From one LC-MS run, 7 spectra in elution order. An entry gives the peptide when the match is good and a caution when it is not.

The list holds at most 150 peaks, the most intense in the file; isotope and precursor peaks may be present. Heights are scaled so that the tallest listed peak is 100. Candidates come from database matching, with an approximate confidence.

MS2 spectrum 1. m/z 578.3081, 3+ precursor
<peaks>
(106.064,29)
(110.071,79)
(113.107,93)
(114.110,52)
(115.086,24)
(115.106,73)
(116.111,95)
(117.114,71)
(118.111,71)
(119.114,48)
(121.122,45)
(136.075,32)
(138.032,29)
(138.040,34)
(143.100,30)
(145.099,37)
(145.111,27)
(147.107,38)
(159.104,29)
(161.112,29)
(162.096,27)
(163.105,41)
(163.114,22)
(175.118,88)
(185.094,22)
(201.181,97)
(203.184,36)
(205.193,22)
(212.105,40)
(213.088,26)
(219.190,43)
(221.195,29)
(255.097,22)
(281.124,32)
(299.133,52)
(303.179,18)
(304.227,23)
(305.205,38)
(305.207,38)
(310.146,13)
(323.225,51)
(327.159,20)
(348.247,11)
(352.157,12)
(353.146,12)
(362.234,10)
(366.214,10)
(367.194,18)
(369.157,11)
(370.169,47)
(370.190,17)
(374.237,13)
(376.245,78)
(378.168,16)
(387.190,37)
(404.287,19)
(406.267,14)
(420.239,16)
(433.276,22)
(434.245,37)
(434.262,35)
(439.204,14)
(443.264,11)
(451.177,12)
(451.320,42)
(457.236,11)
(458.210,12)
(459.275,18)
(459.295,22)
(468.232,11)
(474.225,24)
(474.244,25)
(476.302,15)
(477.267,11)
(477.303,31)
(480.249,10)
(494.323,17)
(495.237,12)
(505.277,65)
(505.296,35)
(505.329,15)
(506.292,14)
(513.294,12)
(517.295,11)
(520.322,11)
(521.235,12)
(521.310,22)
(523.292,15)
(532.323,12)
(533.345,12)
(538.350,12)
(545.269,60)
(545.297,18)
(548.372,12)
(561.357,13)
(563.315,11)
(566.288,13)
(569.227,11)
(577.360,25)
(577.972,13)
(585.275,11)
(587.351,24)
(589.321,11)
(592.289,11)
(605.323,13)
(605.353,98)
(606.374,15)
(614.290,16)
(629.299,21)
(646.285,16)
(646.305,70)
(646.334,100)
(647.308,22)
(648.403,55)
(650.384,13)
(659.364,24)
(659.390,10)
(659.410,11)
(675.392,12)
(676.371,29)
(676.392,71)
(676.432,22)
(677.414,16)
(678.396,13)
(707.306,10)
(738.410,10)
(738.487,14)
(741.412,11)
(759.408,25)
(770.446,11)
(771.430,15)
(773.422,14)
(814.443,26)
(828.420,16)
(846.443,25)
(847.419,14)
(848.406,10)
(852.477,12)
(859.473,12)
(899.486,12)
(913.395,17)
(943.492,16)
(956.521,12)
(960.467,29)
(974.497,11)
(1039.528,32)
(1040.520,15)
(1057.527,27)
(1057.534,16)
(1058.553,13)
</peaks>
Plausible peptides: {"[+304.2054]-ATQAPNSITASPDR": "very strong"}
Chemical formula: C65[13C]7H121N22[15N]O26; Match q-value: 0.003; From protein: Uncharacterized protein (Ahy_B03g064011, A0A444ZYG1)
Interpreted peaks:
- 113.107: reporter ion
- 114.110: reporter ion
- 115.106: reporter ion
- 116.111: reporter ion
- 117.114: reporter ion
- 118.111: reporter ion
- 119.114: reporter ion
- 121.122: reporter ion
- 175.118: y1
- 185.094: y3-H2O 2+
- 281.124: int. PNS-H2O
- 299.133: int. PNS
- 348.247: a1
- 370.169: y3-NH3
- 376.245: b1
- 387.190: y3
- 459.295: b2-H2O
- 474.225: y4
- 477.303: b2
- 545.269: y5
- 587.351: b3-H2O
- 605.353: b3
- 629.299: y6-NH3
- 646.305: y6
- 647.308: y6 iso1
- 659.364: b4-NH3
- 676.392: b4
- 759.408: y7
- 828.420: y8-H2O
- 846.443: y8
- 956.521: b7-H2O
- 960.467: y9
- 1039.528: y10-H2O
- 1057.527: y10

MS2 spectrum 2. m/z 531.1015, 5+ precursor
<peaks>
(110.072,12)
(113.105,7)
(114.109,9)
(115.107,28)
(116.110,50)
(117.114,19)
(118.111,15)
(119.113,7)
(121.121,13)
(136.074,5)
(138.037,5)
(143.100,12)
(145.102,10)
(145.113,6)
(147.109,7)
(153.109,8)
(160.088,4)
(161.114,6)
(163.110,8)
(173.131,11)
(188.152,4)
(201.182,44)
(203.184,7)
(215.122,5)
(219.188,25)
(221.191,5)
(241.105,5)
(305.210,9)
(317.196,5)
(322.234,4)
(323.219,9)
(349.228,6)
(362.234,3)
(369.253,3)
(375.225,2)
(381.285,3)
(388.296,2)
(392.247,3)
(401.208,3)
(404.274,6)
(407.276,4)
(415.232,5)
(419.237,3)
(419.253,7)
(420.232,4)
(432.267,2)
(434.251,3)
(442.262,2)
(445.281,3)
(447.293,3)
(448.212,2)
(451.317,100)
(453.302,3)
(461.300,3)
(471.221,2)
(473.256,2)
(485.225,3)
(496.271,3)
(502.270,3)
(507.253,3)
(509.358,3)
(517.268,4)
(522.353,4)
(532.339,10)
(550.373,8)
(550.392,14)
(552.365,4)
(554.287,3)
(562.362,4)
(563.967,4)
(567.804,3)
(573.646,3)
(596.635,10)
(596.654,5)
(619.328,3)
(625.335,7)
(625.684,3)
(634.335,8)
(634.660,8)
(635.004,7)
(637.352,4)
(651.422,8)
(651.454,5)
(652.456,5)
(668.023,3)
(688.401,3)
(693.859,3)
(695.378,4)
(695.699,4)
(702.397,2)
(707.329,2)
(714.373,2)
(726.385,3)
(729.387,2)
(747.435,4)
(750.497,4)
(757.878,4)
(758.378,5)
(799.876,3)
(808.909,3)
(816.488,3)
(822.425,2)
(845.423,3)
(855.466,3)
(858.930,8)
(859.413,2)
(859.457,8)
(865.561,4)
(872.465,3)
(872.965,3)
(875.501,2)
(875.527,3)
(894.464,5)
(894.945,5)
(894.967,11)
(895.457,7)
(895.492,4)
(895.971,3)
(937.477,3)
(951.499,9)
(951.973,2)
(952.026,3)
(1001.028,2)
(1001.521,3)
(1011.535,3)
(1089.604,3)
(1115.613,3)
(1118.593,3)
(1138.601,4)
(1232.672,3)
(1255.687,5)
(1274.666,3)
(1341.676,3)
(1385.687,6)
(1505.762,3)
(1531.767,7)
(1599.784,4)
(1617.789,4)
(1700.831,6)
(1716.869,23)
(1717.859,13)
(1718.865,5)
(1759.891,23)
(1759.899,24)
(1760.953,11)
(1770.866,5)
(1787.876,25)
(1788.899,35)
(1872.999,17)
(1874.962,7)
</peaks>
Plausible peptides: {"[+304.2054]-NLRGENEREEQGAIVTVK[+304.2054] with an M+1 precursor": "strong"}
Chemical formula: C98[13C]14H192N34[15N]2O37; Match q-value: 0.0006
Interpreted peaks:
- 113.105: reporter ion
- 114.109: reporter ion
- 115.107: reporter ion
- 116.110: reporter ion
- 117.114: reporter ion
- 118.111: reporter ion
- 119.113: reporter ion
- 121.121: reporter ion
- 305.210: whole tag
- 419.253: b1
- 451.317: y1
- 550.392: y2
- 596.635: b13 3+
- 634.335: b14 3+
- 637.352: b8 2+
- 651.422: y3
- 750.497: y4
- 757.878: b10-NH3 2+
- 758.378: b10-NH3 2+ iso1
- 858.930: b12 2+
- 894.464: b13 2+
- 894.967: b13 2+ iso1
- 1255.687: b8-H2O
- 1385.687: b9-NH3
- 1531.767: b10
- 1716.869: b12
- 1717.859: b12 iso1
- 1718.865: b12 iso2
- 1759.891: a13
- 1770.866: b13-NH3
- 1787.876: b13

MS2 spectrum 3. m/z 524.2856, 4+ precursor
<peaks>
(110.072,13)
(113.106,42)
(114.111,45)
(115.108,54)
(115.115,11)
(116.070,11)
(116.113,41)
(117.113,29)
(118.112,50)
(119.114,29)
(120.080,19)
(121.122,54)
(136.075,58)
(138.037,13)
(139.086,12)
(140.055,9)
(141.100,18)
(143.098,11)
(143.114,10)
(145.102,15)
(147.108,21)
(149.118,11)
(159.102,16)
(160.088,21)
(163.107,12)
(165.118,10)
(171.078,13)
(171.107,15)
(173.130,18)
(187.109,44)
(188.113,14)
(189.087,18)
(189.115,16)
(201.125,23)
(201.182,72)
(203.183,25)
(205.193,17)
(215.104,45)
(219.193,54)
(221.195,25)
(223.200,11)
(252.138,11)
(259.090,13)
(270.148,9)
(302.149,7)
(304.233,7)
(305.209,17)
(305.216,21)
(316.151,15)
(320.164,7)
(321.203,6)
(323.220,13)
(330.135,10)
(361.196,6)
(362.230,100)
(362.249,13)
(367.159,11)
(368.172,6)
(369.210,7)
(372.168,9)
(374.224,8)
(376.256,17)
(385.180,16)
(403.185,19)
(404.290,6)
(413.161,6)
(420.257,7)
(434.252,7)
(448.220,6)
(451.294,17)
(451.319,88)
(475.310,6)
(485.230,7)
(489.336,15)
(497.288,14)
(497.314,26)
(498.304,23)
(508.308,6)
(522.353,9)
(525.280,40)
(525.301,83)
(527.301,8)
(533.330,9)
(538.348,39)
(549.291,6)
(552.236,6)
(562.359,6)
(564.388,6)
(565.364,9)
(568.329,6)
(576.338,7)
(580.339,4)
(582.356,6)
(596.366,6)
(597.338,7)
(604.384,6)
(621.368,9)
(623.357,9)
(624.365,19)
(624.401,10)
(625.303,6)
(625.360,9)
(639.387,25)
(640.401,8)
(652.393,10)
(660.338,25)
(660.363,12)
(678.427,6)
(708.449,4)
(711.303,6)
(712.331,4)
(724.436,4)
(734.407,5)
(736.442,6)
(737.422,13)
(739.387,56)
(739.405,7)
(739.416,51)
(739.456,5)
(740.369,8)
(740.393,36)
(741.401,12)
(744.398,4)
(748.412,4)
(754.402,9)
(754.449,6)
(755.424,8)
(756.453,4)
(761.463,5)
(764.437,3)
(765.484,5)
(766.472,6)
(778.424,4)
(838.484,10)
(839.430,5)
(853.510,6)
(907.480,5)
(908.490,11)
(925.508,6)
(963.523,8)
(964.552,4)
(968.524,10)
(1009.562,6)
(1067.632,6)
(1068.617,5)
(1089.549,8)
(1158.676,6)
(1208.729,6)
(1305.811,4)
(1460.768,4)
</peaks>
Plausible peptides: {"[+304.2054]-GYVDVSTVDVDTSK[+304.2054] with an M+1 precursor": "very strong"}
Chemical formula: C77[13C]14H149N21[15N]2O32; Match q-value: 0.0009; From protein: Glyoxylate/succinic semialdehyde reductase (Ahy_A08g038966, A0A445BUV7)
Interpreted peaks:
- 113.106: reporter ion
- 114.111: reporter ion
- 115.108: reporter ion
- 115.115: reporter ion
- 116.113: reporter ion
- 117.113: reporter ion
- 118.112: reporter ion
- 119.114: reporter ion
- 121.122: reporter ion
- 136.075: immonium Y
- 305.209: whole tag
- 316.151: int. TVD
- 362.230: b1
- 369.210: y4-NH3 2+
- 451.319: y1
- 538.348: y2
- 596.366: a3
- 624.365: b3
- 639.387: y3
- 739.387: b4
- 907.480: b6-H2O
- 908.490: b6-H2O iso1
- 925.508: b6
- 968.524: y6

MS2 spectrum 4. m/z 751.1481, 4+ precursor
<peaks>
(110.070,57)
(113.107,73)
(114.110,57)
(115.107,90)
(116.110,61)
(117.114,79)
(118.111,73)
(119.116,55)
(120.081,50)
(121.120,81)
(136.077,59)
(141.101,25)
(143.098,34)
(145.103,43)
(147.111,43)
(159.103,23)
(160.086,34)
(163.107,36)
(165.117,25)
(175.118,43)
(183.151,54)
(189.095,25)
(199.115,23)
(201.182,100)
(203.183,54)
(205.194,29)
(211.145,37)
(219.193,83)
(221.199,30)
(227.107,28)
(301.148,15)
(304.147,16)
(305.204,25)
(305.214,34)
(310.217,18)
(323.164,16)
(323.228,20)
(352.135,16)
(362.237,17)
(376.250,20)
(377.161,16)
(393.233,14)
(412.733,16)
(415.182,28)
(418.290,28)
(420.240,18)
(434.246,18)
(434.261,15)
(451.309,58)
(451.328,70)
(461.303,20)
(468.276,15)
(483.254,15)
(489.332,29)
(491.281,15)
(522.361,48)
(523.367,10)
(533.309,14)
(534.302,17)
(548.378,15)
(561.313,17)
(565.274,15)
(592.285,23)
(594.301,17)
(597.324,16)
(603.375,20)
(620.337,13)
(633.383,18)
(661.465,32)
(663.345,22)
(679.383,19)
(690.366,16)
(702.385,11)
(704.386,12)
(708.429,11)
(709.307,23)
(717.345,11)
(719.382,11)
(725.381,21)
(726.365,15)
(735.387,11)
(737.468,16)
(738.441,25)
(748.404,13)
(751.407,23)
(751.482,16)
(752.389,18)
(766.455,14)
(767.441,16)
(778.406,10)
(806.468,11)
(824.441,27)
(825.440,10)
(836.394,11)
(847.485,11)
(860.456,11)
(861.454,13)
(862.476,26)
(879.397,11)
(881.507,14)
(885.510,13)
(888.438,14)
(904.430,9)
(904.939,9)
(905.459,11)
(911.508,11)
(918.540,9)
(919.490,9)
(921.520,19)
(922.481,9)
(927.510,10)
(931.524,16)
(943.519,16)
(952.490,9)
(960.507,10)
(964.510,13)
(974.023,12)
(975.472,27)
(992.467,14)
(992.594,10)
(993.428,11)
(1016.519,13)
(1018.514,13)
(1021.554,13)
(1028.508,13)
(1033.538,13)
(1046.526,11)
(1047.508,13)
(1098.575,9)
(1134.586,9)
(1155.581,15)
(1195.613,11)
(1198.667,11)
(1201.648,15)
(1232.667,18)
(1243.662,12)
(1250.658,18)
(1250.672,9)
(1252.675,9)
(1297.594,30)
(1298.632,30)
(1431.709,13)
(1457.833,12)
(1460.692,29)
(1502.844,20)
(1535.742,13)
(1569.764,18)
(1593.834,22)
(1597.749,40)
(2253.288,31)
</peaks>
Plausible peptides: {"[+304.2054]-EYQYSAHNYHPIPIVFSQ[+0.9840]AK[+304.2054]": "moderate", "[+304.2054]-EYQYSAHNYHPIPIVFSQAK[+304.2054] with an M+1 precursor": "very weak"}
A deamidated peptide is hard to tell from a heavier isotope of the unmodified one.
Interpreted peaks (top candidate):
- 110.070: immonium H
- 113.107: reporter ion
- 114.110: reporter ion
- 115.107: reporter ion
- 116.110: reporter ion
- 117.114: reporter ion
- 118.111: reporter ion
- 119.116: reporter ion
- 121.120: reporter ion
- 136.077: immonium Y
- 305.214: whole tag
- 434.246: y5-H2O 2+
- 434.261: b1
- 451.328: y1
- 522.361: y2
- 523.367: y2 iso1
- 592.285: b7 2+
- 597.324: b2
- 725.381: b3
- 738.441: y4
- 860.456: a4
- 885.510: y5
- 888.438: b4
- 904.430: b12 2+
- 904.939: b12 2+ iso1
- 975.472: b5
- 1028.508: b6-H2O
- 1046.526: b6
- 1297.594: b8
- 1460.692: b9
- 1597.749: b10

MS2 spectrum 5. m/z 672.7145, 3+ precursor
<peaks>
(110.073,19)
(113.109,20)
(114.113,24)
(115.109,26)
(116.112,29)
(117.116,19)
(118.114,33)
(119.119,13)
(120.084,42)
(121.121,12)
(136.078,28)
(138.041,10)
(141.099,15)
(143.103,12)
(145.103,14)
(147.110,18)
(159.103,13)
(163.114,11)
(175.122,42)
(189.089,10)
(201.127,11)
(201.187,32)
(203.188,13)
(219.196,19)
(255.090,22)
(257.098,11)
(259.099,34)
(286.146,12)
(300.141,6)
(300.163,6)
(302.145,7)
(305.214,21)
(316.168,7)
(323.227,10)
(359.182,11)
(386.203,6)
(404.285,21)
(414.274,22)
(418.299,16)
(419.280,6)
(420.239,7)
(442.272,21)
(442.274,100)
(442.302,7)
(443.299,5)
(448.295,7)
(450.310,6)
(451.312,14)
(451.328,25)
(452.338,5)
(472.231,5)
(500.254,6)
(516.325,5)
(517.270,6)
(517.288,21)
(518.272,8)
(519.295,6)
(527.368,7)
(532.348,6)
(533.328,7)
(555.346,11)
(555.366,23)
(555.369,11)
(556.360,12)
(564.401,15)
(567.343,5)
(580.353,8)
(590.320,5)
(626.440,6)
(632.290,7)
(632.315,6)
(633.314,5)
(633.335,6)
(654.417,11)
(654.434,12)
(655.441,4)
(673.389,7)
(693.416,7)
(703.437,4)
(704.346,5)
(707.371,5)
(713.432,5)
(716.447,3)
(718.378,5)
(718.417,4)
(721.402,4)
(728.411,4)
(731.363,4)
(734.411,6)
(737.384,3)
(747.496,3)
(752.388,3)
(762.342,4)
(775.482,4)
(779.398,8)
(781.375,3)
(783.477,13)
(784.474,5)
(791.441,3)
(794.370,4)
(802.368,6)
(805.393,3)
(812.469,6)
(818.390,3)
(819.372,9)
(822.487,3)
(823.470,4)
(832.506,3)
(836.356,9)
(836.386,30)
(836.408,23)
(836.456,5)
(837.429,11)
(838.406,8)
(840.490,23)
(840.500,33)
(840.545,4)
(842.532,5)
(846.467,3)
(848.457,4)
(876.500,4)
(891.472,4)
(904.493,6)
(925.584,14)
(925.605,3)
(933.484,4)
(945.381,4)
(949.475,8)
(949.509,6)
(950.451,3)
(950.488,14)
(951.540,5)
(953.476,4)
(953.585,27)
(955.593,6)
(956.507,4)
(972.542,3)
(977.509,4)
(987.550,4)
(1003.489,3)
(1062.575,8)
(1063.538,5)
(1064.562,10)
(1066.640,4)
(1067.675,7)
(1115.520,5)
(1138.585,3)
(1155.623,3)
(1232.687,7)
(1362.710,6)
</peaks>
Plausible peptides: {"[+304.2054]-HIVEGILIGFDNLDR with an M+1 precursor": "very strong"}
Chemical formula: C84[13C]7H147N24[15N]O26; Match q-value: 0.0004
Interpreted peaks:
- 110.073: immonium H
- 113.109: reporter ion
- 114.113: reporter ion
- 115.109: reporter ion
- 116.112: reporter ion
- 117.116: reporter ion
- 118.114: reporter ion
- 119.119: reporter ion
- 121.121: reporter ion
- 175.122: y1
- 305.214: whole tag
- 386.203: y3-NH3
- 414.274: a1
- 442.272: b1
- 500.254: y4-NH3
- 517.270: y4
- 518.272: y4 iso1
- 527.368: a2
- 555.346: b2
- 626.440: a3
- 632.290: y5
- 654.417: b3
- 762.342: y6-NH3
- 783.477: b4
- 784.474: b4 iso1
- 818.390: y7-H2O
- 819.372: y7-NH3
- 822.487: b5-H2O
- 836.386: y7
- 840.490: b5
- 925.584: a6
- 949.475: y8
- 953.585: b6
- 1062.575: y9
- 1066.640: b7
- 1232.687: y11

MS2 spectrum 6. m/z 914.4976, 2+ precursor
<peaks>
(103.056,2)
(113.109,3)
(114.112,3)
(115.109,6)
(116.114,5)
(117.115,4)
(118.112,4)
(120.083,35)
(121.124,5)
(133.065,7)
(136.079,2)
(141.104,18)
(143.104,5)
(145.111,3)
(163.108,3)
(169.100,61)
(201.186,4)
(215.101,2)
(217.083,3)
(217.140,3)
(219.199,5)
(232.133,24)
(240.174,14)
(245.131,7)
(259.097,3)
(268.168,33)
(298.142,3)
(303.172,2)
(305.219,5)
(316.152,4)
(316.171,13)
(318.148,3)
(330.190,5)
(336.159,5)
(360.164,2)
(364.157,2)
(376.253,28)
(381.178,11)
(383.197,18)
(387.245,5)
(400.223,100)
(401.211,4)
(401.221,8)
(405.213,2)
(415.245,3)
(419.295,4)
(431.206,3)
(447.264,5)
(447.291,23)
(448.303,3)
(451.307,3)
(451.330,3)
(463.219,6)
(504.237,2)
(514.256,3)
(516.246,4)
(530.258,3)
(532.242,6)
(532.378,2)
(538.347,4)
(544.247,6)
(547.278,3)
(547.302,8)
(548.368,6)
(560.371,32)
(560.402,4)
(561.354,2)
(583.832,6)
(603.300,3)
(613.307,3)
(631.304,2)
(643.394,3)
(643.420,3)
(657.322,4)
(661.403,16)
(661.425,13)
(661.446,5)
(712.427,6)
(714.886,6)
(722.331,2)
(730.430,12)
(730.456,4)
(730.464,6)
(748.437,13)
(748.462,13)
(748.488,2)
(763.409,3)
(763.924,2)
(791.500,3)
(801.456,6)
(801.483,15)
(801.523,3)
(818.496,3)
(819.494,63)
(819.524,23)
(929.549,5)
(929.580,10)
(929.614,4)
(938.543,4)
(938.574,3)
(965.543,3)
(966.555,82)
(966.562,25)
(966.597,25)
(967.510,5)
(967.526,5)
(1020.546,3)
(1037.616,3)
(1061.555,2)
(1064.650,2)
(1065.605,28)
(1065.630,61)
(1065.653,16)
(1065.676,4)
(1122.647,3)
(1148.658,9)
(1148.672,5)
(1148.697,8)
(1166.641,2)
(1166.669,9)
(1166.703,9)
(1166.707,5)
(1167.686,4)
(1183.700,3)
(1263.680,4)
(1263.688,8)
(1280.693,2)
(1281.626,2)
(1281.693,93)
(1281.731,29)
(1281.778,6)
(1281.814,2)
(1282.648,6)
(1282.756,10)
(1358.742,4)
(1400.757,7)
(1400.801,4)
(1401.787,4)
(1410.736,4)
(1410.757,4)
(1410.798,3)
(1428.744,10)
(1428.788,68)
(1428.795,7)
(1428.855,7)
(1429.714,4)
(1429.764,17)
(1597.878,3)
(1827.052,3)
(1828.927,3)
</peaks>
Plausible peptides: {"[+304.2054]-AALTSAFVTDFPAVN": "very strong"}
Chemical formula: C77[13C]7H130N19[15N]O25; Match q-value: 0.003
Interpreted peaks:
- 113.109: reporter ion
- 114.112: reporter ion
- 115.109: reporter ion
- 116.114: reporter ion
- 117.115: reporter ion
- 118.112: reporter ion
- 141.104: int. PA-CO
- 169.100: int. PA
- 215.101: y2-NH3
- 217.083: int. TD
- 232.133: y2
- 245.131: int. FP
- 268.168: int. PAV
- 298.142: int. VTD-H2O
- 303.172: y3
- 316.152: int. VTD
- 316.171: int. FPA
- 376.253: b1
- 383.197: y4-NH3
- 400.223: y4
- 405.213: int. SAFV
- 419.295: a2
- 447.291: b2
- 463.219: int. FVTD
- 530.258: y5-NH3
- 532.378: a3
- 547.278: y5
- 560.371: b3
- 643.420: b4-H2O
- 661.425: b4
- 730.430: b5-H2O
- 748.462: b5
- 791.500: a6
- 801.483: b6-H2O
- 819.494: b6
- 938.574: a7
- 966.555: b7
- 1065.630: b8
- 1148.658: b9-H2O
- 1166.669: b9
- 1263.688: b10-H2O
- 1281.693: b10
- 1410.757: b11-H2O
- 1428.788: b11

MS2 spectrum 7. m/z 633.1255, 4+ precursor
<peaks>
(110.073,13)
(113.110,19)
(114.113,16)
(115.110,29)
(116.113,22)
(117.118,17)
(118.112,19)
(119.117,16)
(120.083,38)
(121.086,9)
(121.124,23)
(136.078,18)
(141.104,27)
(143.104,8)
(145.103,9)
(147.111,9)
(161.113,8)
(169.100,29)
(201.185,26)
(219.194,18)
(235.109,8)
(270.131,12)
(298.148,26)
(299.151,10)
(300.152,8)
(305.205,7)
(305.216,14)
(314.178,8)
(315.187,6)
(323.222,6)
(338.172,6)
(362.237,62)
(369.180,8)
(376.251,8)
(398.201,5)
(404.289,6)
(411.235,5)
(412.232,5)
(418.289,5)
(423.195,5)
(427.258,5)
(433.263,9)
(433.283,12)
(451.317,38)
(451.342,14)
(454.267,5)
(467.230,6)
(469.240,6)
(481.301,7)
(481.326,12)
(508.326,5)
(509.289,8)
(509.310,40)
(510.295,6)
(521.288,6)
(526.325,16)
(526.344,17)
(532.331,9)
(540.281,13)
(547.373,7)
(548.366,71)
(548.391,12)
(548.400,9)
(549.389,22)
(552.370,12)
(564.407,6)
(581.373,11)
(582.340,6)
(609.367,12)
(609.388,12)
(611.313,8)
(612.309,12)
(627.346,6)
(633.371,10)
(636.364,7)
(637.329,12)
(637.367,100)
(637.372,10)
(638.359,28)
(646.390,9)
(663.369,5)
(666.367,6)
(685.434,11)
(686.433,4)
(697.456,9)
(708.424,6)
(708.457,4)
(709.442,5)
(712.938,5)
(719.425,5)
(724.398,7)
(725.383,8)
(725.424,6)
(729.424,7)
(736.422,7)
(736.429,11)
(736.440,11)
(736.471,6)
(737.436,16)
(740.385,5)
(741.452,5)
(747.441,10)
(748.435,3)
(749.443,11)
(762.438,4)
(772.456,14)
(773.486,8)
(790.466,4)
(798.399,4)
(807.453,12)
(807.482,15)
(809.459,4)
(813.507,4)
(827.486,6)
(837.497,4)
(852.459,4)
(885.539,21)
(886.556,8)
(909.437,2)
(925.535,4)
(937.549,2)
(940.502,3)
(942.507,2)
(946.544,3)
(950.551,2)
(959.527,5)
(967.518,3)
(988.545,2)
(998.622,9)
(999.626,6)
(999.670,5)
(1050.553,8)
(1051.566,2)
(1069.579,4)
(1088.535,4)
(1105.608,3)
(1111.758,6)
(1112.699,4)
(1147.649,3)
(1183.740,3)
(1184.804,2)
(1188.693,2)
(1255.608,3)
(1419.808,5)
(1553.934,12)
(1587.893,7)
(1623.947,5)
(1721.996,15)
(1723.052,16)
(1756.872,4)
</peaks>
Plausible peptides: {"[+304.2054]-GFQVAPAELEALLLSHPK[+304.2054] with an M+1 precursor": "very strong"}
Chemical formula: C103[13C]14H190N28[15N]2O31; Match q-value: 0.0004; From protein: Protein kinase domain-containing protein (Ahy_B04g068938, A0A444ZBC2)
Interpreted peaks:
- 110.073: immonium H
- 113.110: reporter ion
- 114.113: reporter ion
- 115.110: reporter ion
- 116.113: reporter ion
- 117.118: reporter ion
- 118.112: reporter ion
- 119.117: reporter ion
- 362.237: b1
- 451.317: y1
- 481.301: a2
- 509.310: b2
- 548.366: y2
- 609.367: a3
- 637.367: b3
- 685.434: y3
- 686.433: y3 iso1
- 712.938: y10 2+
- 736.429: b4
- 737.436: b4 iso1
- 772.456: y4
- 807.453: b5
- 885.539: y5
- 937.549: y15-H2O 2+
- 946.544: y15 2+
- 998.622: y6
- 999.626: y6 iso1
- 1553.934: y11
- 1721.996: y13

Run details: The sample originates from Arachis hypogaea. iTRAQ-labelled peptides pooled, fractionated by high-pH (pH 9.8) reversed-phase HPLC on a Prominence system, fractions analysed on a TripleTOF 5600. The sample: run type: fraction series; material: shell; extract: high-pH reversed-phase peptide fraction; itraq channels: mixed treatment conditions. The protein sample was treated with trypsin for digestion. Instrument = TripleTOF 5600.